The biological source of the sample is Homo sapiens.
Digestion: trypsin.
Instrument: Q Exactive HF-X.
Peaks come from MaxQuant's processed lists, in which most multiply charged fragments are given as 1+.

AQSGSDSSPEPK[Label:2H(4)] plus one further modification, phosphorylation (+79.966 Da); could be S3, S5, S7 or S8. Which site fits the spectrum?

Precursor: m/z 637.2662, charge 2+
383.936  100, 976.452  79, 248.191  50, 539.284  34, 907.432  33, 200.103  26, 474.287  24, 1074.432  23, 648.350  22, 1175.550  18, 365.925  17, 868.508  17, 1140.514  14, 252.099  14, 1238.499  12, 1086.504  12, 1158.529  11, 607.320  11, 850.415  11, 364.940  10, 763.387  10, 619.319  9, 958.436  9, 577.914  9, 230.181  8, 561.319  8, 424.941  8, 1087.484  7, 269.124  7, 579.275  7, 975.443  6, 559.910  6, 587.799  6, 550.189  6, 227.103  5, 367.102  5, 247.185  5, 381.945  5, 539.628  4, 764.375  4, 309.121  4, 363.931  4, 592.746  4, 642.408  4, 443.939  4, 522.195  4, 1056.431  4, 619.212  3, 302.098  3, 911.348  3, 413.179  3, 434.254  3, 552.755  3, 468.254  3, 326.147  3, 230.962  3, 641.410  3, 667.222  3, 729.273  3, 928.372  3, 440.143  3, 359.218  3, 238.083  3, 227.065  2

Evidence: b3 at 367.102, y8 at 850.415 and y9 at 907.432. Fits S3. Does not fit S5. Ion evidence (y6 at 648.350, y8 at 850.415 and y9 at 907.432) fits S3, not S7. Ion(s) y6 at 648.350, y8 at 850.415 and y9 at 907.432: match for S3, no match for S8. The modified site is S3, giving AQS[Phospho]GSDSSPEPK[Label:2H(4)].

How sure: 0.99
Fragment annotation: [(200.103, "b2"), (227.103, "PE internal"), (230.181, "y2-H2O"), (248.191, "y2"), (269.124, "b3-H3PO4"), (326.147, "b4-H3PO4"), (367.102, "b3"), (413.179, "b5-H3PO4"), (474.287, "y4"), (552.755, "y11-H3PO4^2"), (561.319, "y5"), (592.746, "y11-H2O^2"), (648.350, "y6"), (850.415, "y8"), (907.432, "y9"), (928.372, "b10-H3PO4"), (976.452, "y10-H3PO4"), (1074.432, "y10")]